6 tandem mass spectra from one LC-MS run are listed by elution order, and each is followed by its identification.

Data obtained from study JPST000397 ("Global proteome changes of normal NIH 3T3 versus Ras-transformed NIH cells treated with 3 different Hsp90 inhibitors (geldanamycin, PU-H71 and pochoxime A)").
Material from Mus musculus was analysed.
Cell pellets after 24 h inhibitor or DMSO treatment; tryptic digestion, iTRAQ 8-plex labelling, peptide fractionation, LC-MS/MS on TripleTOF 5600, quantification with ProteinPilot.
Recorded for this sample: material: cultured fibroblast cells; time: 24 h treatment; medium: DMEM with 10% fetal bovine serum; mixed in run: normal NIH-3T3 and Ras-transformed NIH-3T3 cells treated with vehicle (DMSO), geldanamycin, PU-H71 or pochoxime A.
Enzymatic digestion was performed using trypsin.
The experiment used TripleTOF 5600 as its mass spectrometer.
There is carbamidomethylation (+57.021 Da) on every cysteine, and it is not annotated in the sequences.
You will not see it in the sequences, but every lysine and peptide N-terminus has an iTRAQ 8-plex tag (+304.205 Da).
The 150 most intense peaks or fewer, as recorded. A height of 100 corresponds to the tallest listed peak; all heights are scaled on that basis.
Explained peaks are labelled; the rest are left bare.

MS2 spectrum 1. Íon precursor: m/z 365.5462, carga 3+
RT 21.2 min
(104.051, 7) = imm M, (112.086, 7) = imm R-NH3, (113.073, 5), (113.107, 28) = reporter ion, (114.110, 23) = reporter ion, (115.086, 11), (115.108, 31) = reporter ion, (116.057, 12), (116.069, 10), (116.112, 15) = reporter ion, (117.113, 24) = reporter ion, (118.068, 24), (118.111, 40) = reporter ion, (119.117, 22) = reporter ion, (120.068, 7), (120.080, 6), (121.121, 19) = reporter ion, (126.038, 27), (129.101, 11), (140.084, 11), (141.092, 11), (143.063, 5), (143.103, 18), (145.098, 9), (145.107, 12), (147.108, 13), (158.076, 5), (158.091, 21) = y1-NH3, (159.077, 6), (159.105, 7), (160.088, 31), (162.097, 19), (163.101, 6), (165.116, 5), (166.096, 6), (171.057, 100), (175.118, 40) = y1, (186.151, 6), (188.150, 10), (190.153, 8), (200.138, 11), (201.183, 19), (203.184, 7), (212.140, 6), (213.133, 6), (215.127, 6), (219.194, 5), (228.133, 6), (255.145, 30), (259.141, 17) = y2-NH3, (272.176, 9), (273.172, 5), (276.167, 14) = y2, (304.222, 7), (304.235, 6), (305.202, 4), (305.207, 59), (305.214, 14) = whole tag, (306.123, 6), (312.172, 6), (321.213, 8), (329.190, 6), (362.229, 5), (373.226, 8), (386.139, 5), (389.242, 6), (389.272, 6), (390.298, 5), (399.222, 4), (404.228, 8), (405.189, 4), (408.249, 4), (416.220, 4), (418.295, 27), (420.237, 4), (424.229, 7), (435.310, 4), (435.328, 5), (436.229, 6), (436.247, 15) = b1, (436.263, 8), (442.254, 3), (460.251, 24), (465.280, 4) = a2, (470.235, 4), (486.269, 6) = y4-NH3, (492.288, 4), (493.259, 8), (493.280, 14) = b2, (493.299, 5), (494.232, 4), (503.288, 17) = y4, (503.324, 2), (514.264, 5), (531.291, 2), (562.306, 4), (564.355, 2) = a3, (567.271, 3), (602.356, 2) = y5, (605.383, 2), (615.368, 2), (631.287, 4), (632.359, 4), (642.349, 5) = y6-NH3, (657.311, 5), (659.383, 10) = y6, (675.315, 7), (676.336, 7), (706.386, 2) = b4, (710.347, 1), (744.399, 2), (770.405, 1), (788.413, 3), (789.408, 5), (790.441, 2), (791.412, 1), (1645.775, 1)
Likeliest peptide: MGVNLTR - 99%
Chemical formula: C39[13C]7H83N14[15N]O13S
Order taken from the database: none

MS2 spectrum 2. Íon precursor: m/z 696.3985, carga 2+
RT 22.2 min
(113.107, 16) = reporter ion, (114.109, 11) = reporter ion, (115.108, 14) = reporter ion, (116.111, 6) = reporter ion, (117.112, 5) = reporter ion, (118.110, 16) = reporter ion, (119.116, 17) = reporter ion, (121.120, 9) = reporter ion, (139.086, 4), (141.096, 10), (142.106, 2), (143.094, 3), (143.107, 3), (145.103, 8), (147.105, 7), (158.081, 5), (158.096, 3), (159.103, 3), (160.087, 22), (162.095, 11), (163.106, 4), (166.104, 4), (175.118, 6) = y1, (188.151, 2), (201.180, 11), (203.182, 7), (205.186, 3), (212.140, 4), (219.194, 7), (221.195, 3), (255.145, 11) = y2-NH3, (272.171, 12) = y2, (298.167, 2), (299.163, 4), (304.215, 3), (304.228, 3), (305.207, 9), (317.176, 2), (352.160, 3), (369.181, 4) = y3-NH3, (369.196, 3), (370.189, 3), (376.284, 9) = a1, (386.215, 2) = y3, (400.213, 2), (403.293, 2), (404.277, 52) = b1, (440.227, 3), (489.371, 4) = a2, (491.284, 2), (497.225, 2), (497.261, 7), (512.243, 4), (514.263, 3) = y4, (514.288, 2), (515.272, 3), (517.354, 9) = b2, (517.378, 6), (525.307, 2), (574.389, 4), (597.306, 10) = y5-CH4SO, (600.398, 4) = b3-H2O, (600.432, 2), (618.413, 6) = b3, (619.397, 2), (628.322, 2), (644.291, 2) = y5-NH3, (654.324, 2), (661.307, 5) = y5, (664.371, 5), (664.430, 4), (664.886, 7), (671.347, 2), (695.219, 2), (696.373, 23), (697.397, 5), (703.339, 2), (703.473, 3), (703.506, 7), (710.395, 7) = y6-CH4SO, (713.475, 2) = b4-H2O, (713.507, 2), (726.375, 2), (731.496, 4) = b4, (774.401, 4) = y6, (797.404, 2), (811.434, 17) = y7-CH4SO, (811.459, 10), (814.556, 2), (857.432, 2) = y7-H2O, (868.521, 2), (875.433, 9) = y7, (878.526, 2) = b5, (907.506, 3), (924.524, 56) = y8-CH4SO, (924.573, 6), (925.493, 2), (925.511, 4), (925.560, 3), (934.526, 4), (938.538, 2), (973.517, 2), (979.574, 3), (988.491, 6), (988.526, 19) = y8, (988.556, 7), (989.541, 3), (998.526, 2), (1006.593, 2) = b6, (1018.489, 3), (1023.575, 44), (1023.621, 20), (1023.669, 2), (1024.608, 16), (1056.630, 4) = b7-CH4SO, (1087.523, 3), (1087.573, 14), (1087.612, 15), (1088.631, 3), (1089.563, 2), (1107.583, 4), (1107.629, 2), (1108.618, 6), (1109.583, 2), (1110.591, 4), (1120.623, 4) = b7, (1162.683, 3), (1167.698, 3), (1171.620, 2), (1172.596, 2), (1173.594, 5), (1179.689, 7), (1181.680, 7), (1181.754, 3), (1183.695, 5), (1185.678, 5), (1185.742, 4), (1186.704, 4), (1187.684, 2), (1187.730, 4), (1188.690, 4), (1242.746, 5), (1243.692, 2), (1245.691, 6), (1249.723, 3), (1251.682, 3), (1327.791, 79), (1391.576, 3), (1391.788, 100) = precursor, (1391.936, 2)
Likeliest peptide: VITIM(ox)QNPR - 99%
Chemical formula: C53[13C]7H106N17[15N]O17S
Order taken from the database: none

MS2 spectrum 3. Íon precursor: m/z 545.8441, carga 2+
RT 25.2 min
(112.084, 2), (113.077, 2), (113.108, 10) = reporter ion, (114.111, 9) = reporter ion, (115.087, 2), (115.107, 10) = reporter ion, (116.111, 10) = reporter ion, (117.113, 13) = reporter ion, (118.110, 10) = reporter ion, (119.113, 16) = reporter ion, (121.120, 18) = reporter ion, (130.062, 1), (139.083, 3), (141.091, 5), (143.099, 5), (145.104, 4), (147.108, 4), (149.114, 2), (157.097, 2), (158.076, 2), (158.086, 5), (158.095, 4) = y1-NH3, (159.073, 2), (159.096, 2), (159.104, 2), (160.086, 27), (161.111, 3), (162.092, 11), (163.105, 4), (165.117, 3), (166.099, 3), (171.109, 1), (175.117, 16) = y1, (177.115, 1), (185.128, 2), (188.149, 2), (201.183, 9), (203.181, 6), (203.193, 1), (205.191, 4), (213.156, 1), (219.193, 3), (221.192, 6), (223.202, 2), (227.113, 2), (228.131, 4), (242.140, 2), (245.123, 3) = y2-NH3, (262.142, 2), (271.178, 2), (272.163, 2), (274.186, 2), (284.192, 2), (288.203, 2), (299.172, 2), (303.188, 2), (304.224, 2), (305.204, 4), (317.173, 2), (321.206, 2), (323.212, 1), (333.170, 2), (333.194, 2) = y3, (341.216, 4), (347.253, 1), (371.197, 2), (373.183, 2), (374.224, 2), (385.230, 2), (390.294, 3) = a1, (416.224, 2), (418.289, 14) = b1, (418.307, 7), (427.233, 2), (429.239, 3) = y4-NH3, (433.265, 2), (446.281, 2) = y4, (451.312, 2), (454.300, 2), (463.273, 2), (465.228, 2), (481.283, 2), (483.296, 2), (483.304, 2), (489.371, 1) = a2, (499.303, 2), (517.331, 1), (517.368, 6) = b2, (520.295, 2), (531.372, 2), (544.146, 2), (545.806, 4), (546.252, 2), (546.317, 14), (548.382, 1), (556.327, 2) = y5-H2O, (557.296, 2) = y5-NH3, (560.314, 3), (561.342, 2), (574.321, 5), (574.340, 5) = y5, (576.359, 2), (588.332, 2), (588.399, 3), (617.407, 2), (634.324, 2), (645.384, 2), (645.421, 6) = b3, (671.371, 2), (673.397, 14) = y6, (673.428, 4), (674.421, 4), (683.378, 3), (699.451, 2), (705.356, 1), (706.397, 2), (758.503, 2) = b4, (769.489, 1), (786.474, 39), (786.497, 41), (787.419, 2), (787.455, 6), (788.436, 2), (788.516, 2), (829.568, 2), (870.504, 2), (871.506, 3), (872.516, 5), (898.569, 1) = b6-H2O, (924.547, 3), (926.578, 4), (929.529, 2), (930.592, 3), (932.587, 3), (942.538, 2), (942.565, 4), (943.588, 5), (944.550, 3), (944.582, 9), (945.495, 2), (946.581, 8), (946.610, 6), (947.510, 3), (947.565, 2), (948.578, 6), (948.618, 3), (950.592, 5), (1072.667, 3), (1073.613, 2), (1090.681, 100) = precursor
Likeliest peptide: LVQIASR - 90%
Chemical formula: C41[13C]7H87N14[15N]O13
Order taken from the database: A5-S6

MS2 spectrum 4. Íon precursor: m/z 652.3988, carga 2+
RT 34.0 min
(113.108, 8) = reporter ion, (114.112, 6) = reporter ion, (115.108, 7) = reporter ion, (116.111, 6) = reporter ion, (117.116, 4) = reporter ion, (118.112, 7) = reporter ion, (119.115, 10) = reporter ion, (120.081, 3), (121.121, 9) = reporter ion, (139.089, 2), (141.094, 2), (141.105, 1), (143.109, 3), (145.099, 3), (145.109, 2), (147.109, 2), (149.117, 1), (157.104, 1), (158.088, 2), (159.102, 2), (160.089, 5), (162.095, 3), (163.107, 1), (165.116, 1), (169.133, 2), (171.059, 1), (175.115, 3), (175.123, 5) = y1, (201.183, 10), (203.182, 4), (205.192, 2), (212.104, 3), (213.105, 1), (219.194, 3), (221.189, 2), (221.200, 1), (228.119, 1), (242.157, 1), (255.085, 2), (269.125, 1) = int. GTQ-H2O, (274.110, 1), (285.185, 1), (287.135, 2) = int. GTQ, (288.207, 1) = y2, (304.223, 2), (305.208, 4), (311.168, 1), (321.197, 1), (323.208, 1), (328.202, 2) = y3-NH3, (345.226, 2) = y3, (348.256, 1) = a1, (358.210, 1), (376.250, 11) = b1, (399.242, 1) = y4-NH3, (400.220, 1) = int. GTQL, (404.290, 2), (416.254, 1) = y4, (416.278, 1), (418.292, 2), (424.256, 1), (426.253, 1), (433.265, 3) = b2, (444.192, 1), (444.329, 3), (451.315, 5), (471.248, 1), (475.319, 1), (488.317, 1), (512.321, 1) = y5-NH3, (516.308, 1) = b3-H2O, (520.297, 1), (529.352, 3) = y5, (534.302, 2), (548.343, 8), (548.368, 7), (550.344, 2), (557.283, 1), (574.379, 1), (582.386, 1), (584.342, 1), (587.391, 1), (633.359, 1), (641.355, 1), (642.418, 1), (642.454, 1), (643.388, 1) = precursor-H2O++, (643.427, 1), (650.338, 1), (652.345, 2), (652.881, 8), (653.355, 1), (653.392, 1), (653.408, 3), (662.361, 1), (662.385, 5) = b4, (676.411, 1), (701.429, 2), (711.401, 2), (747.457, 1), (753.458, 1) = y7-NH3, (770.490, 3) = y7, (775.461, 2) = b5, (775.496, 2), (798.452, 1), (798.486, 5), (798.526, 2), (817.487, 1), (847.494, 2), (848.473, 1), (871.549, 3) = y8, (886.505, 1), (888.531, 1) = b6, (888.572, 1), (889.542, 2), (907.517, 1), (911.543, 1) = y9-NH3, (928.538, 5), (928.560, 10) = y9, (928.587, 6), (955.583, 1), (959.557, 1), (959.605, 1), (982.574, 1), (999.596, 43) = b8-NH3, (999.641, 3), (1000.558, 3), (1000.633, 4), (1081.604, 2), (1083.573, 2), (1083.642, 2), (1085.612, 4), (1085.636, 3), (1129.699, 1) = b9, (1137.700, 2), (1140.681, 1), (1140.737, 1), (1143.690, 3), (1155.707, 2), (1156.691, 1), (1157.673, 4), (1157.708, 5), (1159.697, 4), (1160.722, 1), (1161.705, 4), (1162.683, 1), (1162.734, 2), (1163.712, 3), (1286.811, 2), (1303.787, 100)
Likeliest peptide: AGTQLLAGLR - 99%
Chemical formula: C50[13C]7H102N17[15N]O16
Order taken from the database: none

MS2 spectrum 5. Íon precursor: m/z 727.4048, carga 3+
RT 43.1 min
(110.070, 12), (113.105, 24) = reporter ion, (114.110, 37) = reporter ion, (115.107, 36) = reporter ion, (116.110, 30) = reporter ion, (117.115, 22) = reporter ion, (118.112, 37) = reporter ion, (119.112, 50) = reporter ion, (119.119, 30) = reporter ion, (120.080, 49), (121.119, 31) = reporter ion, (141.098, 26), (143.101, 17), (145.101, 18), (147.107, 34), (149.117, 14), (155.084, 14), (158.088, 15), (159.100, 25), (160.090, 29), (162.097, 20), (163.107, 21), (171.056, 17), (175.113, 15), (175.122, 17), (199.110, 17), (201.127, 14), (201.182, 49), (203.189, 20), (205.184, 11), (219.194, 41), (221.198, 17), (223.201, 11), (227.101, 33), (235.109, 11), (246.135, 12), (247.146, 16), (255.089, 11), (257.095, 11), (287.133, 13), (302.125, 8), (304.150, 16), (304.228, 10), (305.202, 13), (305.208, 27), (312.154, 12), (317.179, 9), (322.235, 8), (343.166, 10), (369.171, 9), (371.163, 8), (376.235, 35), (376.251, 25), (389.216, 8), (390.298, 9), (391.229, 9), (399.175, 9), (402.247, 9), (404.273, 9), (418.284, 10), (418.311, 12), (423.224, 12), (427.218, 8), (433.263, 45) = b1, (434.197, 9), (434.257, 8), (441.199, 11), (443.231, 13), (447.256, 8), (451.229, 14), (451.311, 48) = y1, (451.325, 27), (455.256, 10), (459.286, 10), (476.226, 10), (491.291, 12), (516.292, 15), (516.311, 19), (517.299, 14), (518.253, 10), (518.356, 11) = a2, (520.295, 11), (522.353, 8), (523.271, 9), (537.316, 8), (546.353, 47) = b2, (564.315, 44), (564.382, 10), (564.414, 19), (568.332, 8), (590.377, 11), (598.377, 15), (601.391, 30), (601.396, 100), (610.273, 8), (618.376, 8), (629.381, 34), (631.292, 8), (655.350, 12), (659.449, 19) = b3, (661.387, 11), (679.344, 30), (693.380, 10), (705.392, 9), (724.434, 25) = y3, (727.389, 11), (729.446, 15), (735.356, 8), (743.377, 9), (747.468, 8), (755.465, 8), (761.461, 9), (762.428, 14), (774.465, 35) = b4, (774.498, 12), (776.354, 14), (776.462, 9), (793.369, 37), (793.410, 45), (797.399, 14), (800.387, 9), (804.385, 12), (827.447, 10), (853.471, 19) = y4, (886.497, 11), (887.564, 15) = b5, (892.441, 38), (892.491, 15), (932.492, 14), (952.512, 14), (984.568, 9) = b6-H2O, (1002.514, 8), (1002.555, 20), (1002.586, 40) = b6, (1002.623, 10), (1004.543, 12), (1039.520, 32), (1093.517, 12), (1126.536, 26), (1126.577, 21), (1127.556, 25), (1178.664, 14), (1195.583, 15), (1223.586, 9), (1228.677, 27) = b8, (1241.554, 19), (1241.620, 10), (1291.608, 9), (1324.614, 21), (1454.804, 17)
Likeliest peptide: QLLDLDPEVECLK - 99%
Chemical formula: C82[13C]14H162N22[15N]2O30S
Order taken from the database: P7-E8, C11-L12

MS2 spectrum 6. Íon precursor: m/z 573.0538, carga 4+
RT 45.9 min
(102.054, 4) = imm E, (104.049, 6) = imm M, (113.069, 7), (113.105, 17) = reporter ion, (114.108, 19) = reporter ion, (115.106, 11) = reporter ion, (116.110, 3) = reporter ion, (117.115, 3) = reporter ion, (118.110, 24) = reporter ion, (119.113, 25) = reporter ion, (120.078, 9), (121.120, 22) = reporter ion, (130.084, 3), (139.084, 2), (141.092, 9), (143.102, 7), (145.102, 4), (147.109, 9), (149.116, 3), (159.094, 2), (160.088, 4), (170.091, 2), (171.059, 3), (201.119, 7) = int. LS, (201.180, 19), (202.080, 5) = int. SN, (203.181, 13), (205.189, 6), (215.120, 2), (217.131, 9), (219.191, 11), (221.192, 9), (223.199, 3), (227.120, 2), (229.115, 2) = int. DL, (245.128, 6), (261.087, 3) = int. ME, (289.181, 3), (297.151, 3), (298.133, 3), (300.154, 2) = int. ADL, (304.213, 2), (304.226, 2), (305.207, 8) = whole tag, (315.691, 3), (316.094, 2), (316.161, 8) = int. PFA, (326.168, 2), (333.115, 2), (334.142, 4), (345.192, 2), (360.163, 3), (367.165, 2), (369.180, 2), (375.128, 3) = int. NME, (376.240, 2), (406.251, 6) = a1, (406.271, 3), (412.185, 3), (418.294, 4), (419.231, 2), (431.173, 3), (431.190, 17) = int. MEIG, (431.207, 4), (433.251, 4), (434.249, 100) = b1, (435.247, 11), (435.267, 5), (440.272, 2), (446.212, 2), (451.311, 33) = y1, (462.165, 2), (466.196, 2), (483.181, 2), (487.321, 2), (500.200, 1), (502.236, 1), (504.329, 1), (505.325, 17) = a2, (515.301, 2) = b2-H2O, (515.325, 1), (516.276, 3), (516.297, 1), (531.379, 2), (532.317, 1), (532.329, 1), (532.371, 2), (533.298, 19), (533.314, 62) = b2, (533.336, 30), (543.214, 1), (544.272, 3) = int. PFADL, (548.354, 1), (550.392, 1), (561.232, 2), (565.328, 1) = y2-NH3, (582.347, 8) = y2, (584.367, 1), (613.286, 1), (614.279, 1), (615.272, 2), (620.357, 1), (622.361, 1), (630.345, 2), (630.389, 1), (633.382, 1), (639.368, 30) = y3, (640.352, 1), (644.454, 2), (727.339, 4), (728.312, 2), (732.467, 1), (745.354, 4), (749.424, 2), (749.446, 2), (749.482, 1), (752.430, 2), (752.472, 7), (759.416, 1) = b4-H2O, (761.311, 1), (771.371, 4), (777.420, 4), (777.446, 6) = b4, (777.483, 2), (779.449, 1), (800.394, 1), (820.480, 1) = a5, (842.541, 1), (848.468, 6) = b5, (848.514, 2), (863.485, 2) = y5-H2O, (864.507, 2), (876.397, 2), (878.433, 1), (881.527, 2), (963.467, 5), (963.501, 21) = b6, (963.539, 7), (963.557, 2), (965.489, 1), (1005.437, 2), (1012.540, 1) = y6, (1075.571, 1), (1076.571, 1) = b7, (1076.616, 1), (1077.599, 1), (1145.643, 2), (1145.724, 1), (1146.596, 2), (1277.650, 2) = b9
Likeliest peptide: EVPFADLSNMEIGMK - 99%
Chemical formula: C87[13C]14H165N23[15N]2O30S2
Order taken from the database: P3-F4, S8-N9, M10-I12